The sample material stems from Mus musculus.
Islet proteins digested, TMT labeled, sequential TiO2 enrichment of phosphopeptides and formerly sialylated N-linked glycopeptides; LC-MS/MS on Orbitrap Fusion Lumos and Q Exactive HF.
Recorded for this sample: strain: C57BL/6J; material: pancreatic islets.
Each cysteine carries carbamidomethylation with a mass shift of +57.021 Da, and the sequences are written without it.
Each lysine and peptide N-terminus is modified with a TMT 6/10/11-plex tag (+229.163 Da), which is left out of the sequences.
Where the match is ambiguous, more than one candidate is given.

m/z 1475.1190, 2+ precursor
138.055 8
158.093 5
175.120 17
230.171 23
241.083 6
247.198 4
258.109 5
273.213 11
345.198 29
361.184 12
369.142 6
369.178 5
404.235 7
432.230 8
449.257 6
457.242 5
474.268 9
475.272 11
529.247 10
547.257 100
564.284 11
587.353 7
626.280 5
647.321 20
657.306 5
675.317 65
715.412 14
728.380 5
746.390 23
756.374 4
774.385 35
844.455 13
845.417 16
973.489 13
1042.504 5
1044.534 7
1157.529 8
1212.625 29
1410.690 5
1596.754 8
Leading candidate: DSDQVAQS(ph)DGEES(ph)PAAEEQLLGER [0.99]
Modifications: phosphorylation on S8 and phosphorylation on S13
Calculated mass: 2948.2165 Da
Explained intensity: 88%
Bonds covered: 15 of 23
Protein match: Protein transport protein Sec31A (Sec31a, Q3UPL0)
Position in protein: 519-542
Protein's organism: Mus musculus
Precursor neutral mass: 2948.223 Da
Order not fixed by the main ion series: S8-S13, P14-A15, A16-E17, G22-E23
Interpreted peaks:
158.093: y1-NH3+
175.120: y1+
230.171: intact tag
258.109: int EQ
345.198: b1+
361.184: y3+
369.178: int PAAE
404.235: a2+
432.230: b2+
457.242: y4-NH3+
474.268: y4+
529.247: b3-H2O+
547.257: b3+
587.353: y5+
626.280: int PAAEEQ
647.321: a4+
657.306: b4-H2O+
675.317: b4+
715.412: y6+
746.390: a5+
756.374: b5-H2O+
774.385: b5+
844.455: y7+
845.417: b6+
973.489: b7+
1042.504: b8-H3PO4+
1044.534: y9+
1157.529: b9-H3PO4+
1212.625: y11+
1410.690: y13-H3PO4+
1596.754: y15-H3PO4+